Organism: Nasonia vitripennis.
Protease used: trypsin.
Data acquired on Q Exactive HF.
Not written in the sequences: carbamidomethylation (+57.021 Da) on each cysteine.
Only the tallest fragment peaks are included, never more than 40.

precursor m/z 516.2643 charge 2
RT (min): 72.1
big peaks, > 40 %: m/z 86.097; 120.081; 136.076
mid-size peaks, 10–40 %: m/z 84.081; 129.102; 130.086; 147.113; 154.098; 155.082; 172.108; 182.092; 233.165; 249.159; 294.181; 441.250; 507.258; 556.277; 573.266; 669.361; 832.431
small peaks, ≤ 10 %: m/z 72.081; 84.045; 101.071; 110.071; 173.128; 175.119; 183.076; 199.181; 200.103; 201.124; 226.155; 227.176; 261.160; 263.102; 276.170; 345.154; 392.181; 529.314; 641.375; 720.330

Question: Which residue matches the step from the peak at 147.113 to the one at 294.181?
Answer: It works out to 147.068, which fits phenylalanine (F) (residue mass 147.068).

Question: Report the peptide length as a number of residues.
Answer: It contains 8 residues.

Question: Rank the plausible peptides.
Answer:
- QAYIDFFK: 99%

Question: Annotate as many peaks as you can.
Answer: 86.097: imm L/I, 136.076: imm Y, 120.081: imm F, 556.277: y4, 147.113: y1, 129.102: y1-18, 507.258: prec-18^2, 573.266: b5-18, 669.361: y5, 294.181: y2, 441.250: y3, 182.092: b2-18, 832.431: y6, 84.081: imm K-17, 130.086: y1-17, 172.108: a2, 720.330: b6-18, 101.071: a1, 183.076: b2-17, 84.045: imm Q-17, 345.154: b3-18, 200.103: b2, 392.181: int YID, 263.102: int DF, 276.170: y2-18

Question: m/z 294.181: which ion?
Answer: Ion y2 is the peak at m/z 294.181: the last 2 residues (FK), charge 1+.

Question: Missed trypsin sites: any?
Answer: None.

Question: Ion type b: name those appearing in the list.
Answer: b2.

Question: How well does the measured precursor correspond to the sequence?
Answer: The computed m/z is 516.2635; the error is therefore +1.6 ppm.